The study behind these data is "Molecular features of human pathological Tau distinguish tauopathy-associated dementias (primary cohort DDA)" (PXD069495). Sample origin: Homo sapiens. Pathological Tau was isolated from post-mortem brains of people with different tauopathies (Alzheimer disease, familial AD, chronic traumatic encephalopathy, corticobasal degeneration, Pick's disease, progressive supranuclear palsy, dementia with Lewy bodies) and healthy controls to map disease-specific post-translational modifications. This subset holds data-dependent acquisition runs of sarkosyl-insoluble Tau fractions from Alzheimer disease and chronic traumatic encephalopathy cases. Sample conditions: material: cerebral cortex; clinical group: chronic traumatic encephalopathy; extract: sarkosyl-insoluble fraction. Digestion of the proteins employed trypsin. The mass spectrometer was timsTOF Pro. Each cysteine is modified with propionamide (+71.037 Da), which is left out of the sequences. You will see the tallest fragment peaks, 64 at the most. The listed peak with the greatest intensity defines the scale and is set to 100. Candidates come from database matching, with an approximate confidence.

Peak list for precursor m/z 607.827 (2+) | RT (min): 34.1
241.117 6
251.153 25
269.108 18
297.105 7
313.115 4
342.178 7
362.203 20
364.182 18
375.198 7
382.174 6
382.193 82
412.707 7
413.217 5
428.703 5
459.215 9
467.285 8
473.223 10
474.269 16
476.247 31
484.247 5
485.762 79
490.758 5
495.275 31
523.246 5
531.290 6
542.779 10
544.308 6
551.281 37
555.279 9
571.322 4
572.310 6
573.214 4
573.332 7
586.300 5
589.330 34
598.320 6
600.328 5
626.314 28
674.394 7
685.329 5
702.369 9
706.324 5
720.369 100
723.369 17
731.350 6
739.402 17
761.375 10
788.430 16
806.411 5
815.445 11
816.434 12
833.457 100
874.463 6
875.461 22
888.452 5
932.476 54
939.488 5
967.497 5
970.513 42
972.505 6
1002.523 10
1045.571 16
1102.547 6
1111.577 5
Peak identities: y(3) +NTK (362.203), y(4) +N (476.247), y(5) +I (589.330), y(6) +M (720.369), y(7) +L (833.457), y(8) +H (970.513), y(8)²⁺ (485.762), y(9)²⁺ +M (551.281), b(3) +IMH (382.193), b(4) +L (495.275), b(5) +M (626.314), b(6) +I (739.402), b(8) +NN (967.497), b(8)²⁺ (484.247), y(4)-NH3 (459.215), y(5)-H2O (571.322), y(5)-NH3 (572.310), y(6)-H2O (702.369), y(7)-H2O (815.445), y(7)-NH3 (816.434), b(3)-H2O (364.182), a(5) (598.320), a(8) (939.488), internal HL (251.153), internal MH (269.108), internal INN (342.178)
Plausible peptides: {"IMHLMINNTK": 0.99}
Formula: C52H91N15O14S2 | Calculated monoisotopic mass: 1213.6311 Da | Measured neutral mass: 1213.639 Da | Peptide ends: one end was not made by the enzyme